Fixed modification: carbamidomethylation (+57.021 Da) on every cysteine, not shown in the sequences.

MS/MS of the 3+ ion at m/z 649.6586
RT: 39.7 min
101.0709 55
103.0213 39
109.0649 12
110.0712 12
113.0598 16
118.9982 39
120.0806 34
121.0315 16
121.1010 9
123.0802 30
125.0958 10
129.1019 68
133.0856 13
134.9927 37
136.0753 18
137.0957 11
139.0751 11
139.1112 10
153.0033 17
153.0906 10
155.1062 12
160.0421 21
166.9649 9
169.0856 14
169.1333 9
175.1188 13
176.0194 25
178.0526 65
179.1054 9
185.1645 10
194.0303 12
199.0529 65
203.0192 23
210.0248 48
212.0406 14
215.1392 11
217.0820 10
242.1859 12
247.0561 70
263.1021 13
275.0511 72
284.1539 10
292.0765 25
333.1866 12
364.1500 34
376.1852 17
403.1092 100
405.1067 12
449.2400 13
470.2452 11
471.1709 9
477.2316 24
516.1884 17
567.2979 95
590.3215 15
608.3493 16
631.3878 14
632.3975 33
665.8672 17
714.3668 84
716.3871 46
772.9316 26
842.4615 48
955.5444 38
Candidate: CMQ[-17.0265]LTDFILKFPHSAR, moderate
Neutral mass: 1945.954 Da
Peak annotations:
imm H	110.0712
imm F	120.0806
y1	175.1188
y5^2+	284.1539
b2	292.0765
y3	333.1866
int. TDF	364.1500
int. DFI	376.1852
b3	403.1092
y4	470.2452
int. LTDF	477.2316
b4	516.1884
y5	567.2979
y10^2+	608.3493
y11^2+	665.8672
y6	714.3668
y12^2+	716.3871
y13^2+	772.9316
y7	842.4615
y8	955.5444

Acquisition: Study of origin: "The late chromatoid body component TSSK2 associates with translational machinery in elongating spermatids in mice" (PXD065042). The sample analysed here came from Mus musculus. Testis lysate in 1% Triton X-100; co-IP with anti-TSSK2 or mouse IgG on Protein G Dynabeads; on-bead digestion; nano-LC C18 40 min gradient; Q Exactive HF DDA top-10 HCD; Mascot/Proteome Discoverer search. Conditions of this sample: strain: C57BL/6; material: testis lysate; treatment: anti-TSSK2 immunoprecipitation; extract: co-immunoprecipitation on Protein G beads. enzyme=trypsin. Spectra from Q Exactive HF, fragmentation method HCD.